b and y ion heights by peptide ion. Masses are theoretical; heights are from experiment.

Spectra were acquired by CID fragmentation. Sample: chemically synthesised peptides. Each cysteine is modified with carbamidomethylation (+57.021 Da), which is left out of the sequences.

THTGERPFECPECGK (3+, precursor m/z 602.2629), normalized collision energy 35
783.837(10000) <y13^2>
733.314(4102) <y12^2>
239.114(1444) <b2>
590.260(620) <y5>
829.838(497) <b14^2>
364.165(390) <y3>
750.291(250) <y6>
340.162(242) <b3>
721.312(172) <b12^2>
704.803(156) <y11^2>
493.208(130) <y4>
528.249(128) <b9^2>
801.327(112) <b13^2>
682.327(104) <b6>
640.282(97) <y10^2>
1123.455(96) <y9>
204.134(90) <y2>
779.379(68) <b7>
341.667(62) <b6^2>
656.791(52) <b11^2>
852.367(44) <y14^2>
526.226(43) <b5>
199.095(37) <b4^2>
247.107(34) <y4^2>
463.728(31) <b8^2>
397.183(25) <b4>
1055.490(24) <b9>
879.333(23) <y7>
390.193(23) <b7^2>
1279.556(10) <y10>
1026.402(8) <y8>
926.448(7) <b8>

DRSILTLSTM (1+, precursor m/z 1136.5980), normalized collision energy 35
1021.571(10000) <y9>
987.547(662) <b9>
799.467(219) <b7>
886.499(208) <b8>
585.336(124) <b5>
686.383(112) <b6>
472.251(76) <b4>
359.167(43) <b3>
451.222(37) <y4>
665.354(36) <y6>
552.270(35) <y5>
865.470(22) <y8>
778.438(19) <y7>
338.138(8) <y3>

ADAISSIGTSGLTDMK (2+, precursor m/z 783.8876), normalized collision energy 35
909.435(10000) <y9>
1196.583(3679) <y12>
751.365(2477) <y7>
664.333(2219) <y6>
852.413(2095) <y8>
1109.551(1808) <y11>
1022.519(1727) <y10>
658.341(1656) <b7>
494.228(1105) <y4>
715.362(593) <b8>
371.193(585) <b4>
545.257(563) <b6>
1073.547(543) <b12>
393.180(541) <y3>
655.337(528) <y13^2>
1289.622(509) <b14>
1174.595(505) <b13>
458.225(455) <b5>
816.410(425) <b9>
903.442(419) <b10>
607.312(413) <y5>
278.153(393) <y2>
258.108(381) <b3>
1420.662(350) <b15>
690.856(323) <y14^2>
960.463(157) <b11>
748.369(142) <y15^2>
1309.667(102) <y13>
598.795(84) <y12^2>
455.221(64) <y9^2>
555.279(52) <y11^2>
1380.704(18) <y14>

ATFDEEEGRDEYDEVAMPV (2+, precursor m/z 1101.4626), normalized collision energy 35
928.876(10000) <b16^2>
994.397(9834) <b17^2>
1987.786(3589) <b17>
893.358(3357) <b15^2>
884.373(2443) <y15^2>
843.824(1332) <b14^2>
879.337(1326) <b8>
1785.709(1223) <b15>
1856.746(984) <b16>
1035.438(795) <b9>
1442.571(612) <b12>
822.315(437) <b7>
1686.640(348) <b14>
346.180(337) <y3>
755.330(284) <y13^2>
1279.507(273) <b11>
1042.923(245) <b18^2>
1557.598(237) <b13>
640.257(227) <b11^2>
779.302(217) <b13^2>
645.328(190) <y6>
1167.487(188) <y10>
516.285(184) <y5>
1015.420(172) <y17^2>
760.355(159) <y7>
417.217(148) <y4>
1380.610(142) <y12>
435.187(135) <b4>
721.789(124) <b12^2>
1052.460(105) <y9>
518.223(99) <b9^2>
1150.465(95) <b10>
923.418(87) <y8>
662.298(86) <y11^2>
693.273(75) <b6>
564.230(64) <b5>
1638.695(34) <y14>
1323.589(24) <y11>
1767.738(16) <y15>
1509.653(13) <y13>
1882.765(8) <y16>

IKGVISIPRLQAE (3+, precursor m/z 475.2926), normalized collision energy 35
713.394(10000) <y6>
357.201(9097) <y6^2>
638.909(7432) <b12^2>
603.390(6084) <b11^2>
356.242(4124) <b7^2>
711.476(3931) <b7>
598.392(3259) <b6>
219.098(1617) <y2>
347.156(1020) <y3>
563.335(1011) <y10^2>
148.060(878) <y1>
539.361(813) <b10^2>
460.240(459) <y4>
511.360(383) <b5>
457.259(330) <y8^2>
299.700(287) <b6^2>
413.743(262) <y7^2>
482.819(187) <b9^2>
242.186(176) <b2>
616.341(162) <y5>
591.846(138) <y11^2>
404.768(119) <b8^2>
513.801(104) <y9^2>
398.276(74) <b4>
826.478(49) <y7>
913.510(46) <y8>
256.184(32) <b5^2>
655.893(25) <y12^2>
808.529(21) <b8>
964.630(15) <b9>
1077.714(3) <b10>

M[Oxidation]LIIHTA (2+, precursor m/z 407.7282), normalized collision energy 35
554.330(10000) <y5>
441.246(8403) <y4>
374.211(7700) <b3>
261.127(4790) <b2>
328.162(2139) <y3>
363.204(1774) <b6^2>
624.354(1240) <b5>
487.295(852) <b4>
191.103(829) <y2>
667.414(740) <y6>
277.668(523) <y5^2>
312.681(406) <b5^2>
334.211(107) <y6^2>
725.401(60) <b6>
221.126(51) <y4^2>